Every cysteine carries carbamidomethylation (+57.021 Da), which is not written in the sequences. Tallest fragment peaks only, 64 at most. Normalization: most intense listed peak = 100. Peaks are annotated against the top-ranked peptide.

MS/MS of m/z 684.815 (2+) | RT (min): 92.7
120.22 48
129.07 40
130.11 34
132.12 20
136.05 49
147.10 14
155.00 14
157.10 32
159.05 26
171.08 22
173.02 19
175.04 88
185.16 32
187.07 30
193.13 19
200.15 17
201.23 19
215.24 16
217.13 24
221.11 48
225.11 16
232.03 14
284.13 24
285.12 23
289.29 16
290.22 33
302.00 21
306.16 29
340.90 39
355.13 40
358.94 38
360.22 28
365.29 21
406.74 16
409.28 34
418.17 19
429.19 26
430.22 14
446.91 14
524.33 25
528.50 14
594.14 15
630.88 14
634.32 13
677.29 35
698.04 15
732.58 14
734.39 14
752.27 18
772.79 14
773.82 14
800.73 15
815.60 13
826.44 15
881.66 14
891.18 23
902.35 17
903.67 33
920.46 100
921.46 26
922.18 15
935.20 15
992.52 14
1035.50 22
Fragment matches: y1-18 157.10, immonium W 159.05, y1 175.04, a2 306.16, y3 409.28, y4 524.33, y6-18 734.39, y6 752.27, y8 920.46, y8 M+1 921.46, y9 1035.50
What it could be:
#1 FWDPADIDFSR (prob. 0.99)
Modifications: none | Molecular formula: C64H85N15O19 | Calculated mass: 1367.6146 Da | Backbone bonds with an ion: 6 of 10 | Protein match: R2-like ligand binding oxidase (nrdB, A0QPD3) | Residues: 31-41 | Taxon: Mycolicibacterium smegmatis | Measured neutral mass: 1367.615 Da | Order not fixed by the main ion series: F1-W2, P4-A5, D6-I7, F9-S10

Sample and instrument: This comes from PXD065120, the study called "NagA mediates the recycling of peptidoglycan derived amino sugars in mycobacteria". The biological material was derived from Mycolicibacterium smegmatis. Conditions of this sample: material: whole cells; medium: Middlebrook 7H9; time: mid-exponential phase (OD600 0.8); genotype: nagA deletion mutant. Enzymatic digestion was performed using trypsin. Which instrument? Orbitrap Fusion. Fragment m/z values are accurate only to about 0.5.